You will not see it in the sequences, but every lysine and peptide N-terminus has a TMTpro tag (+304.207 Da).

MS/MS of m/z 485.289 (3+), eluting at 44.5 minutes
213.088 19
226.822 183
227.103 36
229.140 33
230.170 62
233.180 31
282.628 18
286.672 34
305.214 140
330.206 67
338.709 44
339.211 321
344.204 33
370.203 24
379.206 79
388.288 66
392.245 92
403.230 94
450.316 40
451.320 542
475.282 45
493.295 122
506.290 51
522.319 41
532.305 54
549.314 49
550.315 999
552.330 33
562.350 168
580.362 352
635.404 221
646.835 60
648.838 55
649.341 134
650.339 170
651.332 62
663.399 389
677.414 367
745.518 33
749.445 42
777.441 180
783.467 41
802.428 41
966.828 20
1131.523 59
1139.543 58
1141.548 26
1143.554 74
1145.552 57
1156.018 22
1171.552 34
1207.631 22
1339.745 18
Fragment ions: 451.32 is y1 +K, 580.36 is y2 +E, 677.41 is y3 +P, 339.21 is y3++, 392.25 is b1 +S, 493.30 is b2 +T, 550.32 is b3 +G, 663.40 is b4 +I, 777.44 is b5 +N, 562.35 is y2-H2O, 330.21 is y3-H2O++, 475.28 is b2-H2O, 532.31 is b3-H2O, 522.32 is a3, 635.40 is a4, 749.45 is a5, 227.10 is internal PE, 305.21 is intact tag
ID: STGINPEK
Estimated confidence: secure
PTMs: only the fixed ones
Matched intensity: 69%
Protein match: Uncharacterized protein (Bd2498, Q6MKA8)
Residues: 141-148
Measured neutral mass: 1452.845 Da

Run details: The sample was obtained from Bdellovibrio bacteriovorus HD100. Sample conditions: strain: HD100 and K-12 MG1655; material: cell pellet; genotype: wild type; medium: Ca/HEPES buffer. The digesting enzyme was trypsin. Instrument = Orbitrap Fusion Lumos.